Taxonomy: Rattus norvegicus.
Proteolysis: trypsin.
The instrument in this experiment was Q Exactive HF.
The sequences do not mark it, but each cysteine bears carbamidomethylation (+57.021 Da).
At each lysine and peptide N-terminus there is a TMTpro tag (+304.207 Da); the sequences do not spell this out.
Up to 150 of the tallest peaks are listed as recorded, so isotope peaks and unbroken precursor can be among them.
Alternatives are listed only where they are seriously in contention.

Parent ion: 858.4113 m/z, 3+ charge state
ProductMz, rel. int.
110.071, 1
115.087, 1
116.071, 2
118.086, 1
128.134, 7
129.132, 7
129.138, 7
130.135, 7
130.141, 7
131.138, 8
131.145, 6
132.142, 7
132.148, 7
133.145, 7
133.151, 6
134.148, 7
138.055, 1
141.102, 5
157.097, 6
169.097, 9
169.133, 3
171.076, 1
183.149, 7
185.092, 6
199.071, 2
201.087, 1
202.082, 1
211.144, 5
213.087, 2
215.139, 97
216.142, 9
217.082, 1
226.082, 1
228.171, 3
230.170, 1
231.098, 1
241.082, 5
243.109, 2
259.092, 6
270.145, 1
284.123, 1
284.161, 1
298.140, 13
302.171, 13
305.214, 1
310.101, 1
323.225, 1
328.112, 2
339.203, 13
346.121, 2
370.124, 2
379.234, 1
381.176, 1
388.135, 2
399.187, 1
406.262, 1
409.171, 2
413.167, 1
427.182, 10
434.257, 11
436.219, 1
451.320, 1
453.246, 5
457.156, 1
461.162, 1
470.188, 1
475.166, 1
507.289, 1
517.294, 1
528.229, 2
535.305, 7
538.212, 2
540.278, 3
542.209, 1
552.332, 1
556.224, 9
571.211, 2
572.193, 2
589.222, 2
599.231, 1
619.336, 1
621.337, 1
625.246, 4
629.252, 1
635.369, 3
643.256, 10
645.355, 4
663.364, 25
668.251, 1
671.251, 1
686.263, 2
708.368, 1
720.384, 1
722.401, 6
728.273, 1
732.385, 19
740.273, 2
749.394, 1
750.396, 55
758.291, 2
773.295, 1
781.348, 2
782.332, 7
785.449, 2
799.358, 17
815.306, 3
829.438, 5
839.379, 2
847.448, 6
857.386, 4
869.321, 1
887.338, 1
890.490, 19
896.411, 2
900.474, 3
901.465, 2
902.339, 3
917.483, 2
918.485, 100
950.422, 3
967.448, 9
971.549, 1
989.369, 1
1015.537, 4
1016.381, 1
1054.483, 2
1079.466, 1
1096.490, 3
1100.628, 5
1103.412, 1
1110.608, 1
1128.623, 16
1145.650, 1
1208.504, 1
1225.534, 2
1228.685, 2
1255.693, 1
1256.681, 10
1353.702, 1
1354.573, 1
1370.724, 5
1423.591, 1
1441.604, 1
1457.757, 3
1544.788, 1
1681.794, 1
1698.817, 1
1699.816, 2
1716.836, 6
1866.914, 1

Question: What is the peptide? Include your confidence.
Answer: ETQSPAPLQNSSGDPAEEESPV, 99%

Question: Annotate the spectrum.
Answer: y1 +V (118.086); y2 +P (215.139); y3 +S (302.171); b1 +E (434.257); b2 +T (535.305); b3 +Q (663.364); b4 +S (750.396); b5 +P (847.448); b6 +A (918.485); b7 +P (1015.537); b8 +L (1128.623); b9 +Q (1256.681); b10 +N (1370.724); b11 +S (1457.757); b12 +S (1544.788); b14 +GD (1716.836); y3-18 (284.161); y8-18 (839.379); b2-18 (517.294); b3-18 (645.355); b4-18 (732.385); b5-18 (829.438); b6-18 (900.474); b6-17 (901.465); b8-18 (1110.608); b10-17 (1353.702); b14-18 (1698.817); b14-17 (1699.816); b16-18 (1866.914); a1 (406.262); a3 (635.369); a4 (722.401); a6 (890.490); a8 (1100.628); a9 (1228.685); int. PA-28 (141.102); int. SP-28 (157.097); int. PA (169.097); int. PL-28 (183.149); int. SP (185.092); int. ES-18 (199.071); int. AE (201.087); int. NS (202.082); int. PL (211.144); int. DP (213.087); int. ES (217.082); int. EE-28 (231.098); int. EE-18 (241.082); int. QN (243.109); int. EE (259.092); int. DPA (284.123); int. PAE (298.140); int. PLQ (339.203); int. EEE-18 (370.124); int. PAPL (379.234); int. EEE (388.135); int. DPAE (413.167); int. PAEE (427.182); int. PLQN (453.246); int. EEES (475.166); int. PAPLQ (507.289); int. PLQNS (540.278); int. PAEEE (556.224); int. PAPLQN (621.337); int. PAEEES (643.256); whole tag (305.214); reporter (128.134); reporter (129.132); reporter (129.138); reporter (130.135); reporter (130.141); reporter (131.138); reporter (131.145); reporter (132.142); reporter (132.148); reporter (133.145); reporter (133.151); reporter (134.148); y2 M+1 (216.142)

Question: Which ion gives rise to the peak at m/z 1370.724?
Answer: Identity of m/z 1370.724: b10 - the first 10 residues (ETQSPAPLQN), charge 1+.

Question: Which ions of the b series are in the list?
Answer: b1, b2, b3, b4, b5, b6, b7, b8, b9, b10, b11, b12 and b14.

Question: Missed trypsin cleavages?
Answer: None were missed.

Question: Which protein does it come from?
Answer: Monocarboxylate transporter 1 (Slc16a1, P53987), residues 473 to 494.